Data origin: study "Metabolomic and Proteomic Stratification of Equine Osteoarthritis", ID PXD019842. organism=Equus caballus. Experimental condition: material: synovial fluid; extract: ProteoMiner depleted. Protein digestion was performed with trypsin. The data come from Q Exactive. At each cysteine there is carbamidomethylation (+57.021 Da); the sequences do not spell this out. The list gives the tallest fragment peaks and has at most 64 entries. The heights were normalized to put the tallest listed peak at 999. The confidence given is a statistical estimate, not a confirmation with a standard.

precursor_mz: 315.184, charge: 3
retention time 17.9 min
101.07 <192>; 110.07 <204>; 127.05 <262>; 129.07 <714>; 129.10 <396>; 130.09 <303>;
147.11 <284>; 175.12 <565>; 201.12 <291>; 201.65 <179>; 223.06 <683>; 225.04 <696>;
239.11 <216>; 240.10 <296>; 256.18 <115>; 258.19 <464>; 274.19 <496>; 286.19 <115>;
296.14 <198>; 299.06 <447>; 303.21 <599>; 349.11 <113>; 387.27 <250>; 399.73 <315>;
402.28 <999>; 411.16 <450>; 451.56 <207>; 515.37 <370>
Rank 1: QQGDLVRK
Confidence: very strong, 99%
PTMs: none
Share of listed intensity explained: 53%
Bonds covered: 4 of 7
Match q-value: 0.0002
Source protein: Glycine--tRNA ligase (GARS1, F7CMB4)
Residues: 73-80
Neutral mass: 942.530 Da
Residues whose order the peaks leave open: Q1-D4
Identified fragments:
101.07 <192> [a1]; 110.07 <204> [?]; 127.05 <262> [?]; 129.07 <714> [?]; 129.10 <396> [y1-H2O]; 130.09 <303> [y1-NH3];
147.11 <284> [y1]; 175.12 <565> [?]; 201.12 <291> [?]; 201.65 <179> [y3^2]; 223.06 <683> [?]; 225.04 <696> [?];
239.11 <216> [b2-H2O]; 240.10 <296> [b2-NH3]; 256.18 <115> [int VR]; 258.19 <464> [y4^2]; 274.19 <496> [?]; 286.19 <115> [y2-NH3];
296.14 <198> [b3-H2O]; 299.06 <447> [?]; 303.21 <599> [y2]; 349.11 <113> [?]; 387.27 <250> [?]; 399.73 <315> [y7-NH3^2];
402.28 <999> [y3]; 411.16 <450> [b4-H2O]; 451.56 <207> [?]; 515.37 <370> [y4]